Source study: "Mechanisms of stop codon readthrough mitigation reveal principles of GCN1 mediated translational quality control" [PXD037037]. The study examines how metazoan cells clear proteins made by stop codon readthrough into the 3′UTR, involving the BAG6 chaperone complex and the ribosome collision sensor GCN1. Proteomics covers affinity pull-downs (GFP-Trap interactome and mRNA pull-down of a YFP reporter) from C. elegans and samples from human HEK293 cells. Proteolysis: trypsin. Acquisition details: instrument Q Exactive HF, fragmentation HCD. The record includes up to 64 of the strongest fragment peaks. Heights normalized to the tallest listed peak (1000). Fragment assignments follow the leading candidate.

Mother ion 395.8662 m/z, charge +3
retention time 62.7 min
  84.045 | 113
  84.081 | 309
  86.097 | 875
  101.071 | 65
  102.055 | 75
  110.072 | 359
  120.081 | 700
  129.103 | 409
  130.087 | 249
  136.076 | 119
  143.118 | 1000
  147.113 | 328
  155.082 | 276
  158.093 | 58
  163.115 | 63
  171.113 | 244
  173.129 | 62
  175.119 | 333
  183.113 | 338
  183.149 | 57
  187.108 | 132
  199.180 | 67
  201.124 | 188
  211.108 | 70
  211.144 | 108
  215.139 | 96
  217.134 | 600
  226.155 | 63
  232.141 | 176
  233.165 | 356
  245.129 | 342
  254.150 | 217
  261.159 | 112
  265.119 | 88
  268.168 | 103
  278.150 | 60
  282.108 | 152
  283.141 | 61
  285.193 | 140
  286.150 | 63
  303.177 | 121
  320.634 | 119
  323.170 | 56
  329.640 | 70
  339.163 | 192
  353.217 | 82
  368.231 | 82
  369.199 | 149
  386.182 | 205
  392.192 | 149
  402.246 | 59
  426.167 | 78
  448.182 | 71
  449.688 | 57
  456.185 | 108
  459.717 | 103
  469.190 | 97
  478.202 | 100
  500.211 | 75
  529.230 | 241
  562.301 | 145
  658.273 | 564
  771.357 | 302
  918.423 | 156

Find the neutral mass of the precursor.
Mass (neutral) 1184.577 Da, computed as (m/z − 1.00728) × 3.

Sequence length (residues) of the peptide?
Residues: 10.

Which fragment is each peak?
84.045: immonium E-H2O, 86.097: immonium L/I, 102.055: immonium E, 110.072: immonium H, 120.081: immonium F, 143.118: a(2), 158.093: y(1)-NH3, 171.113: b(2), 175.119: y(1), 217.134: internal PF-CO, 232.141: y(2), 233.165: internal FI-CO, 245.129: internal PF, 261.159: internal FI, 265.119: y(4)²⁺, 268.168: b(3), 320.634: y(5)-H2O²⁺, 329.640: y(5)²⁺, 339.163: y(8)³⁺, 369.199: y(3), 386.182: y(6)²⁺, 459.717: y(7)²⁺, 529.230: y(4), 658.273: y(5), 771.357: y(6), 918.423: y(7)

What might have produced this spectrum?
{"AVPFIEC[Carbamidomethyl]HGR": "99%"}